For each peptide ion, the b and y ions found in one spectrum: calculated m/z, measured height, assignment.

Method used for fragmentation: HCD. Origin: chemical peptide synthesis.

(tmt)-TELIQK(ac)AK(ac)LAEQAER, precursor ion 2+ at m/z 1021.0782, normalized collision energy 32
[460.260] 999 = b(2)
[573.345] 979 = b(3)
[686.429] 719 = b(4)
[175.119] 559 = y(1)
[814.487] 440 = b(5)
[503.257] 370 = y(4)
[984.593] 360 = b(6)
[1057.564] 340 = y(9)
[331.218] 280 = b(1)
[986.527] 240 = y(8)
[1355.728] 240 = y(11)
[703.337] 230 = y(6)
[1227.669] 220 = y(10)
[1055.630] 180 = b(7)
[632.300] 140 = y(5)
[375.199] 120 = y(3)
[1225.735] 110 = b(8)
[1468.812] 110 = y(12)
[613.371] 80 = b(8)^2
[1581.896] 60 = y(13)
[304.162] 40 = y(2)

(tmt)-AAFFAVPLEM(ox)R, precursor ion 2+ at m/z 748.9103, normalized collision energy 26
[836.487] 999 = b(6)
[322.154] 430 = y(2)
[1175.666] 360 = b(9)
[737.418] 350 = b(5)
[372.244] 340 = b(2)
[301.207] 320 = b(1)
[519.313] 290 = b(3)
[661.334] 290 = y(5)
[666.381] 230 = b(4)
[175.119] 180 = y(1)
[831.439] 160 = y(7)
[978.508] 160 = y(8)
[1125.576] 150 = y(9)
[1196.613] 120 = y(10)
[760.402] 90 = y(6)
[1046.624] 60 = b(8)
[1322.702] 40 = b(10)
[564.281] 10 = y(4)

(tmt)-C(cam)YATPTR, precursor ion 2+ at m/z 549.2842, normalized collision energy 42
[175.119] 999 = y(1)
[624.301] 809 = b(3)
[725.349] 739 = b(4)
[390.201] 589 = b(1)
[553.264] 500 = b(2)
[708.367] 320 = y(6)
[373.219] 190 = y(3)
[545.304] 190 = y(5)
[474.267] 130 = y(4)

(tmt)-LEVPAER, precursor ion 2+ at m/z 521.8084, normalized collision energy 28
[175.119] 999 = y(1)
[571.365] 919 = b(3)
[868.498] 629 = b(6)
[472.297] 599 = b(2)
[739.455] 430 = b(5)
[700.362] 330 = y(6)
[343.254] 210 = b(1)
[668.418] 70 = b(4)
[304.162] 30 = y(2)
[375.199] 20 = y(3)

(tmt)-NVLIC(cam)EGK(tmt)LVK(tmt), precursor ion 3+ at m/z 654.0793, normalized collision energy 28
[501.857] 999 = y(5)^2
[376.276] 440 = y(1)
[344.213] 340 = b(1)
[443.282] 340 = b(2)
[646.394] 340 = y(7)^2
[759.478] 320 = y(9)^2
[702.936] 300 = y(8)^2
[556.366] 260 = b(3)
[686.905] 260 = b(8)^2
[743.447] 200 = b(9)^2
[792.981] 180 = b(10)^2
[588.428] 170 = y(3)
[475.344] 160 = y(2)
[669.450] 160 = b(4)
[809.012] 160 = y(10)^2
[958.523] 140 = b(6)
[566.379] 110 = y(6)^2
[473.347] 70 = y(4)^2
[829.480] 30 = b(5)
[1002.708] 20 = y(5)

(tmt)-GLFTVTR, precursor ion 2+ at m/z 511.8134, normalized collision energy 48
[175.119] 999 = y(1)
[400.276] 819 = b(2)
[547.344] 669 = b(3)
[287.192] 450 = b(1)
[648.392] 380 = b(4)
[276.167] 150 = y(2)
[375.235] 80 = y(3)
[476.283] 80 = y(4)
[623.351] 50 = y(5)
[747.460] 30 = b(5)
[736.435] 20 = y(6)

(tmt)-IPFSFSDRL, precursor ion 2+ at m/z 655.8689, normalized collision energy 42
[343.254] 999 = b(1)
[288.203] 639 = y(2)
[968.484] 480 = y(8)
[674.407] 120 = b(4)
[587.375] 90 = b(3)
[724.362] 80 = y(6)
[871.431] 60 = y(7)
[403.230] 40 = y(3)
[490.262] 40 = y(4)
[637.330] 40 = y(5)
[1023.535] 40 = b(7)
[440.307] 30 = b(2)
[590.322] 30 = b(8)^2
[132.102] 20 = y(1)

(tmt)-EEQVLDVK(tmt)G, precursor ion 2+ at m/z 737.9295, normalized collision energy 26
[943.493] 999 = b(6)
[532.366] 719 = y(3)
[700.414] 549 = b(8)^2
[715.382] 290 = b(4)
[647.393] 230 = y(4)
[760.477] 230 = y(5)
[488.255] 180 = b(2)
[616.314] 180 = b(3)
[1116.646] 180 = y(8)
[828.466] 170 = b(5)
[1042.562] 160 = b(7)
[433.297] 150 = y(2)
[987.604] 150 = y(7)
[359.213] 140 = b(1)
[859.545] 90 = y(6)

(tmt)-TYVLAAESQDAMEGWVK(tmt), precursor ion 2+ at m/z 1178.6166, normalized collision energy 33
[376.276] 999 = y(1)
[593.350] 819 = b(3)
[777.471] 669 = b(5)
[494.281] 619 = b(2)
[706.434] 569 = b(4)
[1049.565] 549 = y(7)
[718.445] 509 = y(4)
[848.508] 460 = b(6)
[977.551] 410 = b(7)
[475.344] 400 = y(2)
[1379.683] 380 = y(10)
[331.218] 330 = b(1)
[847.488] 320 = y(5)
[1164.592] 260 = y(8)
[1307.668] 250 = b(10)
[1579.762] 200 = y(12)
[1509.746] 180 = b(12)
[1650.799] 160 = y(13)

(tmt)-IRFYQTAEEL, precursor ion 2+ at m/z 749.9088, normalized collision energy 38
[619.840] 999 = b(8)^2
[555.319] 509 = b(7)^2
[519.800] 480 = b(6)^2
[684.361] 470 = b(9)^2
[469.276] 220 = b(5)^2
[132.102] 180 = y(1)
[1238.673] 120 = b(8)
[937.546] 100 = b(5)
[1109.630] 90 = b(7)
[1038.593] 80 = b(6)
[809.487] 70 = b(4)
[343.254] 60 = b(1)
[499.355] 60 = b(2)
[261.145] 40 = y(2)
[1367.716] 30 = b(9)
[646.424] 20 = b(3)
[1156.563] 20 = y(9)
[390.187] 10 = y(3)

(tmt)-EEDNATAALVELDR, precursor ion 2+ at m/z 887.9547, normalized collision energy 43
[175.119] 999 = y(1)
[603.282] 450 = b(3)
[359.213] 290 = b(1)
[717.325] 260 = b(4)
[403.230] 210 = y(3)
[788.362] 210 = b(5)
[1031.484] 180 = b(8)
[960.447] 160 = b(7)
[488.255] 130 = b(2)
[889.410] 110 = b(6)
[1172.627] 110 = y(11)
[744.425] 80 = y(6)
[987.547] 80 = y(9)
[532.273] 60 = y(4)
[631.341] 60 = y(5)
[290.146] 50 = y(2)
[1144.568] 40 = b(9)

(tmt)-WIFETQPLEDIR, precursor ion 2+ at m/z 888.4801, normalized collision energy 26
[288.203] 999 = y(2)
[1488.757] 430 = b(10)
[416.250] 190 = b(1)
[529.334] 190 = b(2)
[1034.551] 190 = b(6)
[1247.627] 140 = y(10)
[805.445] 120 = b(4)
[1360.711] 120 = y(11)
[742.409] 110 = y(6)
[971.516] 110 = y(8)
[175.119] 80 = y(1)
[403.230] 70 = y(3)
[676.402] 70 = b(3)
[906.492] 50 = b(5)
[1100.558] 50 = y(9)
[1373.730] 40 = b(9)
[870.468] 30 = y(7)
[1601.841] 30 = b(11)
[1244.688] 20 = b(8)

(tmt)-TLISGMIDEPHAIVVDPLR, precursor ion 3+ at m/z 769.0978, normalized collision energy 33
[385.256] 999 = y(3)
[1189.634] 340 = b(9)
[712.376] 330 = b(11)^2
[747.895] 320 = b(12)^2
[1060.591] 260 = b(8)
[882.541] 250 = y(8)
[961.019] 250 = b(16)^2
[832.480] 230 = b(6)
[811.504] 200 = y(7)
[804.437] 190 = b(13)^2
[175.119] 150 = y(1)
[558.830] 110 = y(10)^2
[1116.652] 110 = y(10)
[853.971] 100 = b(14)^2
[510.303] 90 = y(9)^2
[557.386] 90 = b(3)
[599.351] 80 = y(5)
[945.564] 80 = b(7)
[1019.600] 80 = y(9)
[644.418] 70 = b(4)
[331.218] 50 = b(1)
[903.505] 50 = b(15)^2
[1360.722] 50 = y(12)
[444.302] 40 = b(2)

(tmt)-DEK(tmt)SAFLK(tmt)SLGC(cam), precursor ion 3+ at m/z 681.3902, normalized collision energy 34
[345.197] 999 = b(1)
[568.821] 957 = b(6)^2
[495.287] 888 = b(5)^2
[236.070] 624 = y(2)
[179.048] 569 = y(1)
[459.768] 527 = b(4)^2
[625.363] 486 = b(7)^2
[416.252] 444 = b(3)^2
[474.240] 388 = b(2)
[849.487] 347 = y(11)^2
[793.444] 263 = y(5)
[906.528] 194 = y(6)
[784.965] 166 = y(10)^2
[803.992] 166 = b(8)^2
[1053.596] 153 = y(7)
[1124.634] 83 = y(8)
[1136.635] 83 = b(6)
[1211.666] 83 = y(9)
[349.154] 69 = y(3)
[436.186] 69 = y(4)
[847.508] 69 = b(9)^2
[932.561] 69 = b(11)^2
[1249.719] 69 = b(7)
[989.567] 55 = b(5)
[831.498] 42 = b(3)
[904.050] 42 = b(10)^2
[918.530] 28 = b(4)
[453.768] 14 = y(6)^2